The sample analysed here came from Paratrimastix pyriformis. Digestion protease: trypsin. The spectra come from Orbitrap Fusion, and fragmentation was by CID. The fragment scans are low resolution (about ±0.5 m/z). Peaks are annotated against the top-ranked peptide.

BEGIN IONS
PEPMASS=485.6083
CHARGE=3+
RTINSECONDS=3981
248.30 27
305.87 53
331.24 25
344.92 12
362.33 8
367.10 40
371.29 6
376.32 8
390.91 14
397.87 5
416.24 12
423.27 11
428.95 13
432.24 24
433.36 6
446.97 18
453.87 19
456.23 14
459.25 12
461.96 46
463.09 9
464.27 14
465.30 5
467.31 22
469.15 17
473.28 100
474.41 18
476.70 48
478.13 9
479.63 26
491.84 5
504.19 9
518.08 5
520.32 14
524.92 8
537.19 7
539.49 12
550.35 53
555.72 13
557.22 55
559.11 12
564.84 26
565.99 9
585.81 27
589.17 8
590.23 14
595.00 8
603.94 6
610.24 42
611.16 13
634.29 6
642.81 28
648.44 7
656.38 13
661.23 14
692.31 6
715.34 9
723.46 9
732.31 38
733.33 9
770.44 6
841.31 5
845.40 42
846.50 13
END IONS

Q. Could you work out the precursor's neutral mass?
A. 1453.803 Da. Working: subtract the proton mass 1.00728 from the m/z, then multiply by 3.

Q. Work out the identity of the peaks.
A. {"y4": 416.24, "y5": 473.28, "y6": 610.24, "y6++": 305.87, "y7": 723.46, "y7++": 362.33, "y8++": 397.87, "b3": 590.23, "b4": 661.23, "b5": 732.31, "b6": 845.40, "b6++": 423.27, "b7++": 491.84, "b8++": 520.32, "b9++": 555.72, "y5-NH3": 456.23, "b1 or b4++": 331.24, "precursor-H2O+++": 479.63, "y5 isotope": 474.41, "y6 isotope": 611.16, "b5 isotope": 733.33, "b6 isotope": 846.50}

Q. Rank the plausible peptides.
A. (tmt)-TC(cam)VAALHGALGR, 99%

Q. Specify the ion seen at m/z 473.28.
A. Ion: y5. m/z: 473.28. Corresponds to the last 5 residues (GALGR), charge 1+.

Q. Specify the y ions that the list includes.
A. y4, y5, y6, y7 and y8.